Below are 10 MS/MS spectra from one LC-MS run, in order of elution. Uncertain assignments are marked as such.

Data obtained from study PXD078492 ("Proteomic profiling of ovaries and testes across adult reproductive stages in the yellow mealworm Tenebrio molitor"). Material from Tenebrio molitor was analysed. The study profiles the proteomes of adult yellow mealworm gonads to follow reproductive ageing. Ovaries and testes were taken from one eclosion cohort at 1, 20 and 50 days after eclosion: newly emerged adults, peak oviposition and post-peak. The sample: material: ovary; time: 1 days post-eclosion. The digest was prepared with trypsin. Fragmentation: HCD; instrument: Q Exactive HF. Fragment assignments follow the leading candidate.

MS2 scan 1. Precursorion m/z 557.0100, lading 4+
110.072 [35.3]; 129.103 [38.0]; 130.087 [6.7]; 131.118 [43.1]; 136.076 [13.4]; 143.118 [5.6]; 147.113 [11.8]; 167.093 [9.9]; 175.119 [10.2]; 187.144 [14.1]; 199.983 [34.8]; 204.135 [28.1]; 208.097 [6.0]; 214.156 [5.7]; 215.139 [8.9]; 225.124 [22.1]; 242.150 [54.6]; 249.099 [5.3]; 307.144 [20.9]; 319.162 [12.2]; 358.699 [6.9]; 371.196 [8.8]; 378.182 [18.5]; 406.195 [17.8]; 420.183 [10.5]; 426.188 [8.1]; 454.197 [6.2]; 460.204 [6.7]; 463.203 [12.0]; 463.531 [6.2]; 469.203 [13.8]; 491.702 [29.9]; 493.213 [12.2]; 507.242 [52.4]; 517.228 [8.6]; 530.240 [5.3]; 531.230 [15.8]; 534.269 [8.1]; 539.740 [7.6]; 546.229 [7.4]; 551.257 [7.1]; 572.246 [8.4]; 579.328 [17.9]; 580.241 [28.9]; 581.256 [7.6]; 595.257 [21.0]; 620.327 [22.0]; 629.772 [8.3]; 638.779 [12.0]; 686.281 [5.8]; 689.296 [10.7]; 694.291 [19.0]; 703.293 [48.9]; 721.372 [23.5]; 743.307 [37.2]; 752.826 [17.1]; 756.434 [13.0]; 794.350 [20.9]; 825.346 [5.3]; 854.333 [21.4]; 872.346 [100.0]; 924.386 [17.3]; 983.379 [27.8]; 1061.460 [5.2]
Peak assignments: y1 147.113, y2 204.135, y3 319.162, y4 406.195, y5 507.242, y6 620.327, y7 721.372, b4 572.246, b5 686.281, b7 924.386, b8 1061.460, b8++ 531.230, b9++ 595.257, b10++ 638.779, b10+++ 426.188, b11++ 703.293, b11+++ 469.203, b12++ 752.826, y1-H2O 129.103, y1-NH3 130.087, b10-H2O++ 629.772, b11-H2O++ 694.291, b13-H2O++ 794.350, imm H 110.072
Candidate peptides:
  (cam)-RNEDNTHHQSEVTLTSDGK, probability 35%
  RNE(cam)DNTHHQSEVTLTSDGK, probability 15%
  RNED(cam)NTHHQSEVTLTSDGK, probability 15%
The doubt is over which residue is modified.
Neutral mass: 2224.011 Da

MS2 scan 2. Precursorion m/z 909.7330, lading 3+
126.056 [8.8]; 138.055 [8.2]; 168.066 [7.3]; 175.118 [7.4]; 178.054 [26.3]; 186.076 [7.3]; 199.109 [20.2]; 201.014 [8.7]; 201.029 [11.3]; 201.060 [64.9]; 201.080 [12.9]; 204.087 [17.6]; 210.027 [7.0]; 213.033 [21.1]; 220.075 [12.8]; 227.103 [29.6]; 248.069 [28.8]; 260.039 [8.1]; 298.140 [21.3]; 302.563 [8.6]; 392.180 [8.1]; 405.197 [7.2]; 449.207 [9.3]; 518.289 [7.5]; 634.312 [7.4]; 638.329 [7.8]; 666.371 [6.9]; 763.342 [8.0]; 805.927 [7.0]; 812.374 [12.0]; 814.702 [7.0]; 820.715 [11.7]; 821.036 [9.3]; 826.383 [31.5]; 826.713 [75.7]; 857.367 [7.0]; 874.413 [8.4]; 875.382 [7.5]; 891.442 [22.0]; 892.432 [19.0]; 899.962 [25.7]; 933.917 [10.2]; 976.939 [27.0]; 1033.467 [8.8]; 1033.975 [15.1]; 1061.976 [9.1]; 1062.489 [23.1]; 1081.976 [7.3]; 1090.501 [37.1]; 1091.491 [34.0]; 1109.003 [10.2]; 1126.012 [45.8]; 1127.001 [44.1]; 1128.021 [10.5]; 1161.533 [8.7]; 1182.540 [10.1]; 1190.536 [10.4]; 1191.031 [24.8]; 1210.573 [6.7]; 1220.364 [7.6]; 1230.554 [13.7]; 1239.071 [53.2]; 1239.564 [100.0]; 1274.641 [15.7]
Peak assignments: y1 175.118, y6 666.371, y16++ 976.939, y17++ 1033.467, y18++ 1061.976, y19++ 1090.501, y20++ 1126.012, y21++ 1190.536, y22++ 1239.071, b2 248.069, y19-NH3++ 1081.976, y22-NH3++ 1230.554, a2 220.075, int PEA 298.140, y17++ M+1 1033.975, y21++ M+1 1191.031, y22++ M+1 1239.564
Candidate peptides:
  SC(cam)PEAGGISNETC(cam)HNC(cam)QRPGHISR as its M+3 isotope, probability 90%
Formula: C106H170N40O39S3; Neutral mass: 2726.177 Da (M+3 peak)

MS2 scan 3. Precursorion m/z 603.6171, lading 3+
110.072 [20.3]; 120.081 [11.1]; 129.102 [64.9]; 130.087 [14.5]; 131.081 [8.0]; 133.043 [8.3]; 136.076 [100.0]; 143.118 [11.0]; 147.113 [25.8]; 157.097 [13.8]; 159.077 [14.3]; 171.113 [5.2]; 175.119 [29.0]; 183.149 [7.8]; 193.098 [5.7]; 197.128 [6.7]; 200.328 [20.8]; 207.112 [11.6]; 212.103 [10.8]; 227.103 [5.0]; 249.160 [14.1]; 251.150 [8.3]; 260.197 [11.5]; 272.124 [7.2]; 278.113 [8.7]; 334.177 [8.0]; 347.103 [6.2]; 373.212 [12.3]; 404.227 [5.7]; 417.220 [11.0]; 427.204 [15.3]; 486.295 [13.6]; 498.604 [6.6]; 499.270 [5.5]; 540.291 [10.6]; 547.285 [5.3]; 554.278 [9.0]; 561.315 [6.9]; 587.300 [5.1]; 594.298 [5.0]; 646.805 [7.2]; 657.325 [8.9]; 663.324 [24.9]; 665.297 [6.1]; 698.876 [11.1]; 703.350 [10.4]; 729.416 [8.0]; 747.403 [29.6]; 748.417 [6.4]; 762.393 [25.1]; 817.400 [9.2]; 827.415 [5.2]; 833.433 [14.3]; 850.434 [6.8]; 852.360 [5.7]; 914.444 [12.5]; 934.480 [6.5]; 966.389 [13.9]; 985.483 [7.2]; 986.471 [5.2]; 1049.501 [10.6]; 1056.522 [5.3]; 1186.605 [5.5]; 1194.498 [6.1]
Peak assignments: y1 175.119, y4 417.220, y5 554.278, y8 827.415, y9 914.444, y10 985.483, y11 1056.522, b2 171.113, b3 334.177, a2 143.118, int EAA 272.124, int C(cam)GE 347.103, imm H 110.072, imm C(cam) 133.043, imm Y 136.076
Candidate peptides:
  GLYAC(cam)GEAASSSVHGANR as its M+2 isotope, probability 90%
Formula: C73H115N25O27S; Neutral mass: 1807.829 Da (M+2 peak)

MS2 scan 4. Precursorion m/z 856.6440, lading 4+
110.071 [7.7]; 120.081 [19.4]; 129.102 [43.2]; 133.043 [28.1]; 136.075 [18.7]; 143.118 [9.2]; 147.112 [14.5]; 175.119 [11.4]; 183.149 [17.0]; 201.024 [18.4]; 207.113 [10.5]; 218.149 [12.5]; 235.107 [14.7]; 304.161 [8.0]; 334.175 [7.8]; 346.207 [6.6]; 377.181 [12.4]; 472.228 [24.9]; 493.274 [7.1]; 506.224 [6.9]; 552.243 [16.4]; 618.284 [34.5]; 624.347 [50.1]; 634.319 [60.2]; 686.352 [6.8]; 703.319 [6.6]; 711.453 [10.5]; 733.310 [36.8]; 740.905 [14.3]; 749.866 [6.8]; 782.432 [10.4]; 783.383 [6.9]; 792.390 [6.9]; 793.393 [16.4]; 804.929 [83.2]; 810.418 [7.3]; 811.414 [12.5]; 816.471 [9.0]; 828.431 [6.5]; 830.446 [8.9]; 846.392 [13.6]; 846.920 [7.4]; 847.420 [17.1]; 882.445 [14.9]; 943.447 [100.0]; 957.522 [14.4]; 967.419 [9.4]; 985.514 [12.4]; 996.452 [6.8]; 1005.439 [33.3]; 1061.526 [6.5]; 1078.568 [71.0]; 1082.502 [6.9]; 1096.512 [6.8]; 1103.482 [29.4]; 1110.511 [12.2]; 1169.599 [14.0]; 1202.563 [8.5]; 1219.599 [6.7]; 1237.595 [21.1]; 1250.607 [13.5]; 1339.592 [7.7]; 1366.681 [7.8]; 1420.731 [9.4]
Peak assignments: y1 175.119, y2 304.161, y5 618.284, y6 733.310, y7 846.392, y8 943.447, y8++ 472.228, y9 1103.482, y9++ 552.243, b2 235.107, b3 334.175, b20++ 1005.439, b22++ 1110.511, y15-H2O++ 783.383, a2 207.113, imm F 120.081, imm C(cam) 133.043
Candidate peptides:
  SFVC(cam)AGGEKDKDVC(cam)IGDGGGPLVC(cam)PIDGQEER as its M+2 isotope, probability 90%
Formula: C141H225N41O52S3; Neutral mass: 3422.547 Da (M+2 peak)

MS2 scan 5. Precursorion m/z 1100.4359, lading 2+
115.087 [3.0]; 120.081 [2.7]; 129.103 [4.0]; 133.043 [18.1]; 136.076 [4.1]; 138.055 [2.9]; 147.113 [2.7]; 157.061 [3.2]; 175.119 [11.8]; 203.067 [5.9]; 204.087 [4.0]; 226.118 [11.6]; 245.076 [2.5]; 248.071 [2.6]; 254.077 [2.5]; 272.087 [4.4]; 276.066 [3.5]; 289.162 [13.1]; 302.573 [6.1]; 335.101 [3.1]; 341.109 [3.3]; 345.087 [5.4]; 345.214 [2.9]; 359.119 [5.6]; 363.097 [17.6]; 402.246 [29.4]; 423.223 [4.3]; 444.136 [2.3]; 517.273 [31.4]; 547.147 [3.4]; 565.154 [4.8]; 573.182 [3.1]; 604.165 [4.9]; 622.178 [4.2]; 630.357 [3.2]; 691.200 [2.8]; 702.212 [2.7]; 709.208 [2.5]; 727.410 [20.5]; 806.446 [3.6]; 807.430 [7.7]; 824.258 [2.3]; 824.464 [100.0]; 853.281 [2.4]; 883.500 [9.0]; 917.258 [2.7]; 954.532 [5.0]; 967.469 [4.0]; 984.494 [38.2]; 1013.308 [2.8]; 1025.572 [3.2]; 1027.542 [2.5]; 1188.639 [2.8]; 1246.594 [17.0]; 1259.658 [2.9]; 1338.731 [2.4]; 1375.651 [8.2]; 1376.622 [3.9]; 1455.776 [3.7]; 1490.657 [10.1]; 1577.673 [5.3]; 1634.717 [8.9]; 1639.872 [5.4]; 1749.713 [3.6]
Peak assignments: y1 175.119, y2 289.162, y3 402.246, y4 517.273, y5 630.357, y6 727.410, y7 824.464, y8 984.494, y10 1246.594, y12 1490.657, y14 1634.717, b2 203.067, b3 363.097, b5 565.154, b6 622.178, b7 709.208, y7-H2O 806.446, y7-NH3 807.430, y8-NH3 967.469, b3-H2O 345.087, b5-H2O 547.147, b6-H2O 604.165, b7-H2O 691.200, a3 335.101, int DE 245.076, int C(cam)S 248.071, int DC(cam) 276.066, int PPID 423.223, imm F 120.081, imm C(cam) 133.043
Candidate peptides:
  SDC(cam)SDGSDEFDC(cam)PPIDLNR as its M+1 isotope, probability 99%
Formula: C87H131N25O38S2; Neutral mass: 2198.857 Da (M+1 peak)

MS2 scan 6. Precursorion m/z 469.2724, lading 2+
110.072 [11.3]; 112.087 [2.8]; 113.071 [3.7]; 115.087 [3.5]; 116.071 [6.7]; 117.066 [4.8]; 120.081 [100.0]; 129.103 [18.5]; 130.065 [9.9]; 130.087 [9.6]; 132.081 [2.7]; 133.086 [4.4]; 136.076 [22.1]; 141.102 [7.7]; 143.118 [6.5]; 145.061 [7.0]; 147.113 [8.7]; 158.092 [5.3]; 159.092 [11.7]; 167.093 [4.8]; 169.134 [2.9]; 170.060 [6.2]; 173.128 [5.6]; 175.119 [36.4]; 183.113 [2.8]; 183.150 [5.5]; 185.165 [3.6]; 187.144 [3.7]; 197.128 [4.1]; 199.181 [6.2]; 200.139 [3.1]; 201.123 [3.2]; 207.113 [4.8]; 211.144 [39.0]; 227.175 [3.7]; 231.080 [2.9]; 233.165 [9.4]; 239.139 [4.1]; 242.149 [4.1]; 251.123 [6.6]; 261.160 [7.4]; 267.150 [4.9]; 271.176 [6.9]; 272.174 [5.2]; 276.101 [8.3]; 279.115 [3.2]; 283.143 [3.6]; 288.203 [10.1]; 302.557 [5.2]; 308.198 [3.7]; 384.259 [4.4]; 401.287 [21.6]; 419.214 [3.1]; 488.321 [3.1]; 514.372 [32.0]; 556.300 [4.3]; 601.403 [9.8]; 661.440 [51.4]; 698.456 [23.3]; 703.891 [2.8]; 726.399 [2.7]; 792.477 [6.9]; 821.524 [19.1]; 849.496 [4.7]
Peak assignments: y1 175.119, y2 288.203, y3 401.287, y4 514.372, y5 661.440, y6 792.477, y7 849.496, b2 145.061, b3 276.101, y1-NH3 158.092, y2-NH3 271.176, y3-NH3 384.259, a2 117.066, int LL-CO 199.181, int LL 227.175, int FL-CO 233.165, int MF-CO 251.123, int FL 261.160, int MF 279.115, imm R-NH3 112.087, imm F 120.081
Candidate peptides:
  SGMFLLLR as its M+1 isotope, probability 99%
Formula: C43H73N11O10S; Neutral mass: 936.530 Da (M+1 peak)

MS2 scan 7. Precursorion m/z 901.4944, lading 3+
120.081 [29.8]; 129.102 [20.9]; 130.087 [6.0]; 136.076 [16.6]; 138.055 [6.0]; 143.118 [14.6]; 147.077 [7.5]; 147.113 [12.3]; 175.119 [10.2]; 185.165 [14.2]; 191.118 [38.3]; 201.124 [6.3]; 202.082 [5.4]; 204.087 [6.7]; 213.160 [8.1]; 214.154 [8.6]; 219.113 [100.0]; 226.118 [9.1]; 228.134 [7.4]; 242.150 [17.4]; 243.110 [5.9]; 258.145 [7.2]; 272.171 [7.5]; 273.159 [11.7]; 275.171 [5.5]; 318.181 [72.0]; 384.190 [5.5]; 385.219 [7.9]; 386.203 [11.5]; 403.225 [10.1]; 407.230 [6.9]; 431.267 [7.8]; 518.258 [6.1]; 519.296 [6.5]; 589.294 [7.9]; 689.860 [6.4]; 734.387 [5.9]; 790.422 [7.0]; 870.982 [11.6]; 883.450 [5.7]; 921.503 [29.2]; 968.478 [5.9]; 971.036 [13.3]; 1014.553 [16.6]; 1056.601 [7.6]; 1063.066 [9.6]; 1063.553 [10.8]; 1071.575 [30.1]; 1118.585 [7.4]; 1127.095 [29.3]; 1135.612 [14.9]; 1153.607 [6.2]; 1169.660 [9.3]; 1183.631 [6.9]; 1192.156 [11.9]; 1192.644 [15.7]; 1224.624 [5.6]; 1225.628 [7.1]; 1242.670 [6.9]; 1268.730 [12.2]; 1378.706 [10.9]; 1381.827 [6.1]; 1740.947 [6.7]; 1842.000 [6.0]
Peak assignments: y1 147.113, y2 275.171, y3 403.225, y4 518.258, y5 589.294, y10 1169.660, y11 1268.730, y12 1381.827, y15 1740.947, y15++ 870.982, y16 1842.000, y16++ 921.503, y17++ 971.036, y18++ 1014.553, y19++ 1071.575, y20++ 1135.612, y21++ 1192.156, b2 219.113, b3 318.181, b4 431.267, y1-H2O 129.102, y1-NH3 130.087, y2-NH3 258.145, y3-H2O 385.219, y3-NH3 386.203, y8-NH3 883.450, y19-NH3++ 1063.066, y20-NH3++ 1127.095, y21-NH3++ 1183.631, a2 191.118, int VI-CO 185.165, int VT 201.124, int NS 202.082, int VI 213.160, int IQ-CO 214.154, int IQ 242.150, int QN 243.110, imm F 120.081
Candidate peptides:
  AFVIQNSVTTEEIVLRPTLADQQK as its M+2 isotope, probability 99%
Formula: C119H198N32O39; Neutral mass: 2701.461 Da (M+2 peak)

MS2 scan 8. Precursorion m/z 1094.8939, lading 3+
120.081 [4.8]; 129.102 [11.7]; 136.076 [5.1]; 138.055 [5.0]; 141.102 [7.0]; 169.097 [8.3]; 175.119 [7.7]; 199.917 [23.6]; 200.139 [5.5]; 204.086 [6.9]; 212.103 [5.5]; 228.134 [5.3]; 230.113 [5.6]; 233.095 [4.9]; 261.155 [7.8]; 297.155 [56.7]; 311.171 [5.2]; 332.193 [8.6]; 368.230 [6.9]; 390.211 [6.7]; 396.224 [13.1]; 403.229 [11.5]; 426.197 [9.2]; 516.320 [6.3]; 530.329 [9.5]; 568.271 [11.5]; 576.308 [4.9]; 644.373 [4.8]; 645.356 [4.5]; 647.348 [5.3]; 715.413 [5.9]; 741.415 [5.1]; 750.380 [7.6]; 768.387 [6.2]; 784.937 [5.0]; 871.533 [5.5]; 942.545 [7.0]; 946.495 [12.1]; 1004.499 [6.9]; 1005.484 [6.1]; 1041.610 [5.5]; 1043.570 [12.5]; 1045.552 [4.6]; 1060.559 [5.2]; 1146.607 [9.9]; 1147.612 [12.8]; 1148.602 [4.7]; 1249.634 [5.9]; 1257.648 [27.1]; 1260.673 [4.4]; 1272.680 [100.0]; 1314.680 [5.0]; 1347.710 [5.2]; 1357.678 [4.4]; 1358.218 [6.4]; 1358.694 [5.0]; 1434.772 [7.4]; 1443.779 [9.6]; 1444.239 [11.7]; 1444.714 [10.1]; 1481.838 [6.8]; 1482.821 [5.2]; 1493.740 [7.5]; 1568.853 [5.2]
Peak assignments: y2 261.155, y3 332.193, y4 403.229, y5 516.320, y6 644.373, y7 715.413, y9 942.545, y10 1041.610, y14 1481.838, y14++ 741.415, y15 1568.853, y15++ 784.937, y23++ 1257.648, b2 169.097, b3 297.155, b4 396.224, b6 568.271, b8 768.387, y1-H2O 129.102, b8-H2O 750.380, a2 141.102, a4 368.230, int PNV 311.171, int PNVD 426.197, imm Y 136.076
Candidate peptides:
  PAQVGDSLPNVDLYEDSPTNKVNLAQLAANK as its M+1 isotope, probability 99%
Formula: C142H229N39O50; Neutral mass: 3281.660 Da (M+1 peak)

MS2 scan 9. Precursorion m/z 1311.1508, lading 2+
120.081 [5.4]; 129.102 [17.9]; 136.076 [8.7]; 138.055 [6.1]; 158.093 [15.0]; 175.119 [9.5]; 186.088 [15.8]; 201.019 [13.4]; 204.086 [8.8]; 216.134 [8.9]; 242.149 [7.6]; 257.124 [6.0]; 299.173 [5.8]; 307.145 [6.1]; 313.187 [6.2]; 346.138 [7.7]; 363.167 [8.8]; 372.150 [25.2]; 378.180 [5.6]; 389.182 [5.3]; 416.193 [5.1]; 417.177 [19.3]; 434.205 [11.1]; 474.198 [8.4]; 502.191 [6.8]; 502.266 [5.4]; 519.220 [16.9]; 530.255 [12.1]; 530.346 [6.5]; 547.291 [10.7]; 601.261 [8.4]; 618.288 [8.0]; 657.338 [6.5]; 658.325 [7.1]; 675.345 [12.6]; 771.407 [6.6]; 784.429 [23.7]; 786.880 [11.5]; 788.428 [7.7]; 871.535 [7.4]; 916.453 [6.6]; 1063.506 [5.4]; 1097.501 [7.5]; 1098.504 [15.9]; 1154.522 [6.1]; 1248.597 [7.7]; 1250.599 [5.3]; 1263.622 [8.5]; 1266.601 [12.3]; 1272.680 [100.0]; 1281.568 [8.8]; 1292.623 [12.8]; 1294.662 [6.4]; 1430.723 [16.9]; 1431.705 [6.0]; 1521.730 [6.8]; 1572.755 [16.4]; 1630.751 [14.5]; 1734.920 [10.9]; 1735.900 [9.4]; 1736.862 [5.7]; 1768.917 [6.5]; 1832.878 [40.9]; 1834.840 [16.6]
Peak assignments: y1 175.119, y9 1063.506, y11 1263.622, y14 1572.755, y14++ 786.880, y16 1832.878, b3 363.167, b4 434.205, b5 547.291, b6 675.345, b7 788.428, y1-NH3 158.093, b3-NH3 346.138, b4-H2O 416.193, b4-NH3 417.177, b5-NH3 530.255, b6-H2O 657.338, b6-NH3 658.325, b7-NH3 771.407, int ALQ 313.187, int QIPY 502.266, imm Y 136.076
Candidate peptides:
  QYAALQIPYPPDTVSTQIDSQER as its M+1 isotope, probability 90%
Formula: C115H178N30O40; Neutral mass: 2620.287 Da (M+1 peak)

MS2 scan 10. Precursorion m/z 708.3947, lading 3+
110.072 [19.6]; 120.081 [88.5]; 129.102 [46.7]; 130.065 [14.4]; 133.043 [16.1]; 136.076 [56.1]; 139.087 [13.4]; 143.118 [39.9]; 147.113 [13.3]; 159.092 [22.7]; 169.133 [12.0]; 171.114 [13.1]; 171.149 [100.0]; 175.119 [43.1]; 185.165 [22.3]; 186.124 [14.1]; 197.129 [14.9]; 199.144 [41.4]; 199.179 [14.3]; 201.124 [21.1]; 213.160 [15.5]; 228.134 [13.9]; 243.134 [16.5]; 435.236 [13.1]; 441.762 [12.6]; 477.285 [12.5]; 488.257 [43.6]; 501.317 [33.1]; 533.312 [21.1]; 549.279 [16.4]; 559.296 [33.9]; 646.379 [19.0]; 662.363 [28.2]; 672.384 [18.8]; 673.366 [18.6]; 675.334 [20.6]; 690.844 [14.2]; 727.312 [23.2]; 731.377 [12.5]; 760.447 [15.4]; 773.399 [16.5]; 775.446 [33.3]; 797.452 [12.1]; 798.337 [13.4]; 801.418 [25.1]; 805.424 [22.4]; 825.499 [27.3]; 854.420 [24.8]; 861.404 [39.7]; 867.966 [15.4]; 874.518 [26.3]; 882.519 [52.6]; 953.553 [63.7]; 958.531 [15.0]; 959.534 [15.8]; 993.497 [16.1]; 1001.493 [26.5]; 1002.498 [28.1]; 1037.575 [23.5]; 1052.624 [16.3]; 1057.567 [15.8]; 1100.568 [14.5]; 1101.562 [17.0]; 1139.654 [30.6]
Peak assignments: y1 175.119, y3 435.236, y4 549.279, y5 662.363, y6 775.446, y7 874.518, y8 1037.575, b2 186.124, imm F 120.081, imm Y 136.076
Candidate peptides:
  GKPEGQVFQIYVIINPYR as its M+2 isotope, probability 85%
Formula: C100H153N25O26; Neutral mass: 2122.162 Da (M+2 peak)